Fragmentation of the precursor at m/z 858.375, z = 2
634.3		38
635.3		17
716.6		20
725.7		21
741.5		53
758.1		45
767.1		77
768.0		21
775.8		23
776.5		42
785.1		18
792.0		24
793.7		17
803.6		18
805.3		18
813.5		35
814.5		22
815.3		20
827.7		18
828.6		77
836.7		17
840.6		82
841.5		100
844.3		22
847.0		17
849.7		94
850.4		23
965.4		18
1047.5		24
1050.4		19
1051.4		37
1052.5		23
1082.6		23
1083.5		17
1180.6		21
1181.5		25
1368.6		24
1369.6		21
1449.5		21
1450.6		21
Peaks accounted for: y5 at 634.3, y9 at 1051.4, y10 +E at 1180.6, y12 +GM at 1368.6, y13(2+) +L at 741.5, b10 at 1082.6, b13 +HET at 1449.5, p-18(2+) at 849.7, y5+i at 635.3, y9+i at 1052.5, b10+i at 1083.5, y12+i at 1369.6, b13+i at 1450.6
Peptide call: SFLGMESC(+57.02)GIHETTF [almost certain]
Formula: C74H110N18O25S2
Bond coverage: 6 of 14
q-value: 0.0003
Termini: one end was not made by the enzyme
Residues whose order the peaks leave open: S1-F2, G4-M5, S7-I10, H11-T13, T14-F15

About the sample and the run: Sample species: Homo sapiens. Sample details: method: Orbitrap Fusion Lumos, chymotrypsin digest, CID. The protease here was chymotrypsin. The method of fragmentation was CID. Fragment masses are of low resolution, good to about 0.5 m/z.